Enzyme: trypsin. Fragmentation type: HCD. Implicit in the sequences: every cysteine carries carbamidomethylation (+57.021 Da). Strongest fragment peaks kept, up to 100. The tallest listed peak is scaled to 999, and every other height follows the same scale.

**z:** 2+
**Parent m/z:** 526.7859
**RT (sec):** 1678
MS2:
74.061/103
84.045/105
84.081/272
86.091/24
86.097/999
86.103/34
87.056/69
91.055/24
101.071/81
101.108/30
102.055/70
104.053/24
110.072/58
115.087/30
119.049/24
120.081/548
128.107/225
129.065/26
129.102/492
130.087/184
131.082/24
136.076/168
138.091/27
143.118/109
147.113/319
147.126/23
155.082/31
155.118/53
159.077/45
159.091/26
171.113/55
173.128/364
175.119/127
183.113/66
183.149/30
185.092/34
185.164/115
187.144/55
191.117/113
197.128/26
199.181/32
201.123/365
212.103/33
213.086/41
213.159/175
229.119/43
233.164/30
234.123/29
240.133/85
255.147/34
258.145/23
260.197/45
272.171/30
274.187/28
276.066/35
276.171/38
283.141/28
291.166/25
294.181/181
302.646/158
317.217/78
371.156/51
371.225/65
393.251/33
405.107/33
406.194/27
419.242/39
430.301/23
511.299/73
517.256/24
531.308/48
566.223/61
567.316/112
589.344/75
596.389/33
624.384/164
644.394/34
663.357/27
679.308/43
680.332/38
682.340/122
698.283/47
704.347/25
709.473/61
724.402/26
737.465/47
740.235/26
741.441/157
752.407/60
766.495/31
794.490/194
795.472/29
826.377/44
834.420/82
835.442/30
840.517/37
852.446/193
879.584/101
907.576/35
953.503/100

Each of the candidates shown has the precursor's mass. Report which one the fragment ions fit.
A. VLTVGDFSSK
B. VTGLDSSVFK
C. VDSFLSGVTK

(B)
b and y ions with a match: 3 for A, 9 for B and 2 for C.

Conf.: almost certain
Peak labels:
- Imm-T, 74.06
- Imm-K-NH3, 84.08
- Imm-L/I, 86.10
- Imm-K, 101.11
- Imm-F, 120.08
- y1-H2O, 129.10
- y1-NH3, 130.09
- int(TG-CO), 131.08
- int(GL-CO), 143.12
- y1, 147.11
- int(TG), 159.08
- int(GL), 171.11
- a2, 173.13
- b2-H2O, 183.11
- b2, 201.12
- b3-H2O, 240.13
- b3, 258.15
- y2-H2O, 276.17
- y2, 294.18
- b4, 371.23
- y3, 393.25
- y5, 567.32
- y6, 682.34
- y8, 852.45
Further peaks fit a co-eluting peptide: DIFICDGSK [z=2] - b2 229.12, y3 291.17, y4 406.19, y5 566.22, y6 679.31, y7 826.38